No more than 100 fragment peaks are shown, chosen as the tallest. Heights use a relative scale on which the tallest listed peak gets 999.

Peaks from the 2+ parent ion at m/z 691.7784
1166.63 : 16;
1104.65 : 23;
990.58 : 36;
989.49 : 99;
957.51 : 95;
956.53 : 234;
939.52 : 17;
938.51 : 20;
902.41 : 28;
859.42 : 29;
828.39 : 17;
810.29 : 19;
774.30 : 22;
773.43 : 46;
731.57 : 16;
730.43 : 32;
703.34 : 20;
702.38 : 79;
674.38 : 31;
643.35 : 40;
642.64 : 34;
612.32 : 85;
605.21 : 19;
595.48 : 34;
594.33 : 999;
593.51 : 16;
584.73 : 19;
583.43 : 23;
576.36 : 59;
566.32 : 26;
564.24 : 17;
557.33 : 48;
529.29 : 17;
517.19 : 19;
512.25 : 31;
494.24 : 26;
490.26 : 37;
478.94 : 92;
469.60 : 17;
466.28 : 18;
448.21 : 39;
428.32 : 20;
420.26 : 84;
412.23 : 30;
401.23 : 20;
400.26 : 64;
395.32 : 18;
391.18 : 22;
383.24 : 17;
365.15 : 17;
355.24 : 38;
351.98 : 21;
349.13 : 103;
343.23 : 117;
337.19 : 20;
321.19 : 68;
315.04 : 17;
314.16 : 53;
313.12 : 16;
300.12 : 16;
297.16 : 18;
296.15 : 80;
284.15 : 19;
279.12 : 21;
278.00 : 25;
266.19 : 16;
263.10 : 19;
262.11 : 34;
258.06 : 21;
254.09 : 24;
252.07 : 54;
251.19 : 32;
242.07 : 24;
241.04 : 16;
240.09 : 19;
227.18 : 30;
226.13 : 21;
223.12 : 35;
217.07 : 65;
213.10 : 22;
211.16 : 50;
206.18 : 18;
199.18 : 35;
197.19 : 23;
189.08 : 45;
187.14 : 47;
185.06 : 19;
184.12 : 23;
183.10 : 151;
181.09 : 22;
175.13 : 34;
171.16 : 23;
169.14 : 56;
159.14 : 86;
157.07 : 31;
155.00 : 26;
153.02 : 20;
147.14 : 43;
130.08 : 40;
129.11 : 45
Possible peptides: unidentified

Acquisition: The sample material stems from Mus musculus. Instrument used: Orbitrap Fusion Lumos. Expect fragment mass errors of up to 0.5 m/z.